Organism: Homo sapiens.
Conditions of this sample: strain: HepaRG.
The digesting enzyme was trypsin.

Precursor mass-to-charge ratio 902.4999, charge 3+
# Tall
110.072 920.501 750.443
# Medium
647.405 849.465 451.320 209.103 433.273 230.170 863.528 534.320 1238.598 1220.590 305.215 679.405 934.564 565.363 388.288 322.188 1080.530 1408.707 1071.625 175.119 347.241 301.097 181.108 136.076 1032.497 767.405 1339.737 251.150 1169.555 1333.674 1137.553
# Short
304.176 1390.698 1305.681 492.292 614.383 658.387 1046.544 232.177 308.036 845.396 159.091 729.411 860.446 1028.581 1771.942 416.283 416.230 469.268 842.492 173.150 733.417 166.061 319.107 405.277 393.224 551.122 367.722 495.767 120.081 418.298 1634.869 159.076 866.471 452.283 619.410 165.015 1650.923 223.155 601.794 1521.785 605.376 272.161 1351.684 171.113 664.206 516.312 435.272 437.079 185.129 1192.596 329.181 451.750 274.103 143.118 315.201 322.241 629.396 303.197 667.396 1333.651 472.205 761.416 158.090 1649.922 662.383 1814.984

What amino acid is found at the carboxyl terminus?
Lysine, symbol K.

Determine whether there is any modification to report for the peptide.
Affirmative: a TMTpro tag on the N-terminus, deamidation on N5, carbamidomethylation on C7 and a TMTpro tag on K20.

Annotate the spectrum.
110.072: imm H; 143.118: int. IG-CO; 159.076: int. GT; 171.113: int. IG; 181.108: int. HA-CO; 185.129: int. AI; 209.103: int. HA; 223.155: int. IH-CO; 251.150: int. IH; 272.161: int. GTI; 274.103: int. SN[+0.9840]A; 301.097: int. C[+57.0215]GT-H2O; 305.215: tag ion; 319.107: int. C[+57.0215]GT; 322.188: int. IHA; 329.181: int. GTIG; 393.224: int. HAIA; 405.277: a1; 433.273: b1; 435.272: int. LIHA; 451.320: y1; 516.312: b2-H2O; 534.320: b2; 565.363: y2; 619.410: a3; 629.396: b3-H2O; 647.405: b3; 662.383: y3-NH3; 679.405: y3; 733.417: y4-NH3; 750.443: y4; 849.465: b5; 863.528: y5; 920.501: b6; 934.564: y6; 1071.625: y7; 1080.530: b7; 1137.553: b8; 1220.590: b9-H2O; 1238.598: b9; 1333.674: b10-H2O; 1351.684: b10; 1390.698: b11-H2O; 1408.707: b11; 1521.785: b12; 1634.869: b13; 1771.942: b14

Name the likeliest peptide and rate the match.
[+304.2071]-QTISN[+0.9840]AC[+57.0215]GTIGLIHAIANNK[+304.2071] (98%)

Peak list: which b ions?
b1, b2, b3, b5, b6, b7, b8, b9, b10, b11, b12, b13 and b14.

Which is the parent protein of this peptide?
Ubiquitin carboxyl-terminal hydrolase isozyme L3 (UCHL3, P15374), residues 89 to 108.